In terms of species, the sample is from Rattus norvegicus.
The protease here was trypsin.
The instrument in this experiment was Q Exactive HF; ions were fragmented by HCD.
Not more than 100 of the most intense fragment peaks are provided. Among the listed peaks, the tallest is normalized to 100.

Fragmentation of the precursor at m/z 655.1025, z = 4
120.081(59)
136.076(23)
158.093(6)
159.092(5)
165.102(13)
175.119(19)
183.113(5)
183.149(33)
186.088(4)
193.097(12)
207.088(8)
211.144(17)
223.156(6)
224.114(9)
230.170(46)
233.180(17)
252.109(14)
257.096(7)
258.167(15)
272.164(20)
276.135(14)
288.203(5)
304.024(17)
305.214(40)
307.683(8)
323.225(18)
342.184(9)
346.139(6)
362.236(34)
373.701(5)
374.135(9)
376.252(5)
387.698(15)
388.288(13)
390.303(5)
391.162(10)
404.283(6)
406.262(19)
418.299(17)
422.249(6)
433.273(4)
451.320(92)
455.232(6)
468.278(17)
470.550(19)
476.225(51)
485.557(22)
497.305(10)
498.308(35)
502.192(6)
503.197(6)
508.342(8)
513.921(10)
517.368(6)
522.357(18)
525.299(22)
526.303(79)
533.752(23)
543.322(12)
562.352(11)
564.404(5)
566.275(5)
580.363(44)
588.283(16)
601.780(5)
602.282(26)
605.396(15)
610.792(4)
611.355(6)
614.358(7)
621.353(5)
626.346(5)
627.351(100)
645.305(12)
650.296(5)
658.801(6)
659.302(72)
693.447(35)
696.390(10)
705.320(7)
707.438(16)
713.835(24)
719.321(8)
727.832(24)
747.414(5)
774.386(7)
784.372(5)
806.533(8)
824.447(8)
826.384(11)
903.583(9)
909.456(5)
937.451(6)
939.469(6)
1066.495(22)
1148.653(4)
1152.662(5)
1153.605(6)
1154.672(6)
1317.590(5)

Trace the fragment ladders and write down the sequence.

The uncharged mass of the precursor at m/z 655.1025 (4+) is 2616.381 Da.

y ladder, read from the C-terminal end, beginning with water plus a proton (19.018):
y1 451.320: +432.302 = K(+304.21)
y2 580.363: +129.043 = E
y3 693.447: +113.084 = L/I
y4 806.533: +113.086 = L/I
y5 903.583: +97.050 = P
The last y ion falls 1713.81 short of MH+, which corresponds to an unassigned stretch

b ions: N-terminus first, starting mass one proton (1.007):
b1 406.262: +405.255 = T with the terminal +304.21
b2 543.322: +137.060 = H
b3 614.358: +71.036 = A
b4 774.386: +160.028 = C(+57.02)
b5 937.451: +163.065 = Y
b6 1066.495: +129.044 = E
b8 1317.590: +251.095 = a mass that would fit H + N

From b 1317.590, y 903.583 and the neutral mass: 397.22 = an unassigned stretch

These singly charged ions give only part of the sequence: (tmtpro)-THAC(cam)YE[251.095 Da][397.22 Da]PLLEK(tmtpro). L stands for leucine or isoleucine, which have the same mass.

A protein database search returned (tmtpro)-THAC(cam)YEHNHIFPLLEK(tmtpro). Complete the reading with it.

251.095 = HN (calculated 251.102)
397.22 = HIF (calculated 397.211)
Calculated mass 2616.377 Da; observed 2616.381 Da.

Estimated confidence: 99%
Assignments:
- Imm-F, 120.081
- Imm-Y, 136.076
- b2++, 272.164
- cleaved tag, 305.214
- b3++, 307.683
- b4++, 387.698
- b1+, 406.262
- y1+, 451.320
- b9+++, 485.557
- b6++, 533.752
- b2+, 543.322
- y2-H2O+, 562.352
- y2+, 580.363
- b7++, 602.282
- b3+, 614.358
- b8-H2O++, 650.296
- b8++, 659.302
- y3+, 693.447
- b9-NH3++, 719.321
- b9++, 727.832
- b4+, 774.386
- b10++, 784.372
- y4+, 806.533
- y5+, 903.583
- a5+, 909.456
- b5+, 937.451
- b6+, 1066.495
- b8+, 1317.590